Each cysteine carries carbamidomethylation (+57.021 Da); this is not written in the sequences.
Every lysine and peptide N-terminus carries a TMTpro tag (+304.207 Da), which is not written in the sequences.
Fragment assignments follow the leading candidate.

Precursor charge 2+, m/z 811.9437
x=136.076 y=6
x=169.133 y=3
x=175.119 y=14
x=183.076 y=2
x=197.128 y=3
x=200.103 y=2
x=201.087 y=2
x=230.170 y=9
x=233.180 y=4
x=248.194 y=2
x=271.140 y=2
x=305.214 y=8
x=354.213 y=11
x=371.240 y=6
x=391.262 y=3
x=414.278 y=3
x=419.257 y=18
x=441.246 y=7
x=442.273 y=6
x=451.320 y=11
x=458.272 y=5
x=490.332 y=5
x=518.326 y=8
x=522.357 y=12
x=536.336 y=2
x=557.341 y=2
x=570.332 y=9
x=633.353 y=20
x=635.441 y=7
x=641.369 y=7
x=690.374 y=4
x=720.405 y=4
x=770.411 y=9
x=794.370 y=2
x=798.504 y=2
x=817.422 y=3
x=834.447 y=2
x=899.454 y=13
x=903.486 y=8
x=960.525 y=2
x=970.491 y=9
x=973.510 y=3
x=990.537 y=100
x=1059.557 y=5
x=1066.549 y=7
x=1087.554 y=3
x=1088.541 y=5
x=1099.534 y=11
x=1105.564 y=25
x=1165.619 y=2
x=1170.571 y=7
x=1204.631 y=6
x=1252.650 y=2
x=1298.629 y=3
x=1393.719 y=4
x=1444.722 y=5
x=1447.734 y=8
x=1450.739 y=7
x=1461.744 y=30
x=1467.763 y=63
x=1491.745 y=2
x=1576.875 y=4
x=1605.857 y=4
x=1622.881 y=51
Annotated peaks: 136.076: imm Y, 169.133: int. PV-28, 175.119: y1, 197.128: int. PV, 271.140: int. GVN, 305.214: whole tag, 354.213: y3-17, 371.240: y3, 391.262: a1, 419.257: b1, 441.246: y4-17, 458.272: y4, 490.332: a2, 518.326: b2, 557.341: y5, 633.353: b3, 690.374: b4, 720.405: y6, 817.422: y7-17, 834.447: y7, 903.486: b6, 973.510: y9-17, 990.537: y9, 1066.549: b7, 1087.554: y10-18, 1088.541: y10-17, 1105.564: y10, 1165.619: b8, 1204.631: y11, 1252.650: b9, 1622.881: parent
Possible identities:
1) NVN[+0.9840]GVNYVSPVR: almost certain, 99%
Modified residues: deamidation on N3
Molecular formula: C65[13C]7H116N18[15N]2O22
Mass error: -1.2 ppm
Matched intensity: 56%
Backbone bonds with an ion: 10 of 11
Protein: Dipeptidyl peptidase 1 (CTSC, A0A9F5MSA1)
Protein positions: 240-251
Protein's organism: Python bivittatus
Neutral mass: 1621.873 Da
Order not fixed by the main ion series: P10-V11

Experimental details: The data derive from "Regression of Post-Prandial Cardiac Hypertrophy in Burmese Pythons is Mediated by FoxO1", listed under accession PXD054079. The sample under study is from Python bivittatus. The protease here was trypsin. Recorded on Q Exactive HF-X. Processing: isotope clusters collapsed and converted to charge 1; other peaks left as measured.